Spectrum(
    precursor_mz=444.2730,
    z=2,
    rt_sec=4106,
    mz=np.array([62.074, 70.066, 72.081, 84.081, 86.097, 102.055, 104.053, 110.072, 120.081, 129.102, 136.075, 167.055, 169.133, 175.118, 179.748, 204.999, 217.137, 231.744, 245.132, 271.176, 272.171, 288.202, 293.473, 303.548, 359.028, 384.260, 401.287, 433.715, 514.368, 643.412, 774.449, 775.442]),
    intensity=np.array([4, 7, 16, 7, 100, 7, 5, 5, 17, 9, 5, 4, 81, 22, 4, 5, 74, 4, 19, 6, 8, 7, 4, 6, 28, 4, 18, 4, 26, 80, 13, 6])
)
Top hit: LMELLLR
Confidence: 0.99
Formula: C40H74N10O10S
Monoisotopic mass: 886.5310 Da
Error: +0.5 ppm
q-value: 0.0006
Protein match: NADPH:adrenodoxin oxidoreductase, mitochondrial (FDXR, P08165)
Location: 277-283
Residues whose order the peaks leave open: none
Matched peaks:
86.10	imm L/I
102.06	imm E
104.05	imm M
175.12	y1
217.14	a2
245.13	b2
271.18	y2-17
288.20	y2
384.26	y3-17
401.29	y3
514.37	y4
643.41	y5
774.45	y6

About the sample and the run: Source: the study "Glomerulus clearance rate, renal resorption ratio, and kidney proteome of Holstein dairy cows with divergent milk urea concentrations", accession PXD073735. Source species: Bos taurus. Conditions of this sample: strain: German Holstein; material: kidney cortex and medulla; medium: total mixed ration, 15% crude protein. The protease here was trypsin. Mass spectrometer: Q Exactive HF.